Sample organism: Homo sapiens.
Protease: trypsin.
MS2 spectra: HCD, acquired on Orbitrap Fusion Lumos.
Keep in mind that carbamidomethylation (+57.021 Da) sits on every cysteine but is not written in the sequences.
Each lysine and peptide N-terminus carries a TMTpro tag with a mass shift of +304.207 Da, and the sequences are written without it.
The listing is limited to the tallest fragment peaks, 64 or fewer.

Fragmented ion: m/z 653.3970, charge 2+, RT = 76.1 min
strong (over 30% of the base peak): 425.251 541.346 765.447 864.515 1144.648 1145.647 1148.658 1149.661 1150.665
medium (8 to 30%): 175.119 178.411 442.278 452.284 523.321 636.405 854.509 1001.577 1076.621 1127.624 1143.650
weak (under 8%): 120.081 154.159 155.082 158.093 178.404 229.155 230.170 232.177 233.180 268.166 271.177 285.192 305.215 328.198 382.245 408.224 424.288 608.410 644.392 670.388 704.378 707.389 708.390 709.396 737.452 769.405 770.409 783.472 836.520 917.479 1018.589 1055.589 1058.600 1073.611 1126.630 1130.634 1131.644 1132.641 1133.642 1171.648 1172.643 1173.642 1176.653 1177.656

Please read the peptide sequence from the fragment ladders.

Precursor record: m/z 653.3970 | charge 2+ | neutral mass 1304.779 Da.

y-ion ladder, read starting at the C-terminus, from H2O plus a proton (19.018):
y1 175.119: +156.101 = R
y? 442.278: +267.159 = a gap, not read here
y? 541.346: +99.068 = V
y? 670.388: +129.042 = E
y? 783.472: +113.084 = L/I
y? 854.509: +71.037 = A
MH+ - last y ion: 451.28 = F with the terminal +304.21

The b series is read from the N-terminus and starts from a proton (1.007):
b1 452.284: +451.277 = F with the terminal +304.21
b2 523.321: +71.037 = A
b3 636.405: +113.084 = L/I
b4 765.447: +129.042 = E
b5 864.515: +99.068 = V
b7 1018.589: +154.074 = perhaps G + P (order unknown)
Gap from the last b ion to MH+ - H2O: 269.19 = perhaps L/I + R (order unknown)

The complement of y 175.119 lies 113.09 from b 1018.589: L/I

What the steps support is FALEV[154.074]LR; they leave the rest open. I and L are not distinguished.

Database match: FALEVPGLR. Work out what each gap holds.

Gap 154.074 -> PG (154.074)
Its calculated mass is 1304.778 Da, and the precursor gives 1304.779.

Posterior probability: 99%
Annotated peaks: 120.08: imm F; 158.09: y1-NH3; 175.12: y1; 268.17: internal-PGL; 271.18: y5++; 305.22: whole tag; 328.20: y3-NH3; 424.29: a1; 425.25: y4-NH3; 442.28: y4; 452.28: b1; 523.32: b2; 541.35: y5; 608.41: a3; 636.41: b3; 644.39: prec-H2O++; 670.39: y6; 737.45: a4; 765.45: b4; 783.47: y7; 836.52: a5; 854.51: y8; 864.52: b5; 1018.59: b7